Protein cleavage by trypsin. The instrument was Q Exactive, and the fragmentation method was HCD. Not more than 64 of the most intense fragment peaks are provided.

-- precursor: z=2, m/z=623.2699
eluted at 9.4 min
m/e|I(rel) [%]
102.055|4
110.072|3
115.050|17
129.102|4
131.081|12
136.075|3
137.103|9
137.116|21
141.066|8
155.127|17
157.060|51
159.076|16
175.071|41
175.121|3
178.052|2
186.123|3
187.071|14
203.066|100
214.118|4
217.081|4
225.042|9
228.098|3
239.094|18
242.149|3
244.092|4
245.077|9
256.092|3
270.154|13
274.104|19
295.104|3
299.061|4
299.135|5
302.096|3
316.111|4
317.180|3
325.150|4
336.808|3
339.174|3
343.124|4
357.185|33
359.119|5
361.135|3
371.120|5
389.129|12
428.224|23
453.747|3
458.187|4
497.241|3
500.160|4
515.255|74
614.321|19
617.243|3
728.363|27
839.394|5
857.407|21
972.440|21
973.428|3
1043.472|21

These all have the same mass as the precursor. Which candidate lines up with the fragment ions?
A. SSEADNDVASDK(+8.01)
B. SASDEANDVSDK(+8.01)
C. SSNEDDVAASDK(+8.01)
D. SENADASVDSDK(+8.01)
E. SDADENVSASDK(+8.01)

E. Count of matched b and y ions: 5 for A, 5 for B, 5 for C, 4 for D and 13 for E.

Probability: 0.99
Annotated peaks: {"102.06": "imm. E", "131.08": "internal SA-CO", "137.12": "y1-H2O", "141.07": "internal SA-H2O", "155.13": "y1", "159.08": "internal SA", "175.07": "a2", "186.12": "internal NV-CO", "187.07": "internal DA", "203.07": "b2", "214.12": "internal NV", "217.08": "internal DE-CO", "244.09": "internal EN", "245.08": "internal DE", "256.09": "b3-H2O", "270.15": "y2", "274.10": "b3", "302.10": "internal DAD", "316.11": "internal ADE", "339.17": "y3-H2O", "357.19": "y3", "359.12": "internal DEN", "361.14": "a4", "371.12": "b4-H2O", "389.13": "b4", "428.22": "y4", "458.19": "internal DENV", "497.24": "y5-H2O", "500.16": "b5-H2O", "515.26": "y5", "614.32": "y6", "728.36": "y7", "839.39": "y8-H2O", "857.41": "y8", "972.44": "y9", "1043.47": "y10"}